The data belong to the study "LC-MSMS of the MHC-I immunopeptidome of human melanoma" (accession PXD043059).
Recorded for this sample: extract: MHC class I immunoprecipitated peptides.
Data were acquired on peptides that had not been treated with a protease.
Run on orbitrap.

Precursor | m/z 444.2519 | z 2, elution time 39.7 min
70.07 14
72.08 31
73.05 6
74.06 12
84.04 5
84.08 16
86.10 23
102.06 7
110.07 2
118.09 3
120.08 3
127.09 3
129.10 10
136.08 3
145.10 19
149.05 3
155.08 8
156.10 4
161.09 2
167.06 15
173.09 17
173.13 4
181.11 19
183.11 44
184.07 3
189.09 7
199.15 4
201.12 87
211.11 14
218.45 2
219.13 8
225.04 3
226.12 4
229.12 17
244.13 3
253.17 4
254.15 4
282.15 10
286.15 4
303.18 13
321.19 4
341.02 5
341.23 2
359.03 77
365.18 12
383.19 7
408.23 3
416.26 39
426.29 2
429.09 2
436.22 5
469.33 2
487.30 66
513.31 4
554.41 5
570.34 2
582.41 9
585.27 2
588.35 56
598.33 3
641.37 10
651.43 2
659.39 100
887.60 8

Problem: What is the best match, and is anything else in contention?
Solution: EVATAIRGA (almost certain, 99%)

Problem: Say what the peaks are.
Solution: 303.18 is y3 +RGA, 416.26 is y4 +I, 487.30 is y5 +A, 588.35 is y6 +T, 659.39 is y7 +A, 229.12 is b2 +EV, 286.15 is y3-NH3, 570.34 is y6-H2O, 641.37 is y7-H2O, 321.19 is y7-H2O++, 211.11 is b2-H2O, 282.15 is b3-H2O, 383.19 is b4-H2O, 102.06 is a1, 201.12 is a2, 145.10 is internal AT-CO, 155.08 is internal AT-H2O, 173.09 is internal AT, 226.12 is internal ATA-H2O, 244.13 is internal ATA, 341.23 is internal AIR, 72.08 is V immonium, 74.06 is T immonium, 84.04 is E-H2O immonium, 86.10 is L/I immonium

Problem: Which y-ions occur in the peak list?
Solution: y3, y4, y5, y6 and y7.

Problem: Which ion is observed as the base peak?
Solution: The peak at m/z 659.39 is assigned to y7, which represents the last 7 residues (ATAIRGA), charge 1+.

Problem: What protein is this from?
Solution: Small ribosomal subunit protein uS5 (RPS2, P15880), residues 146 to 154.

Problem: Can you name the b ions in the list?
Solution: b2.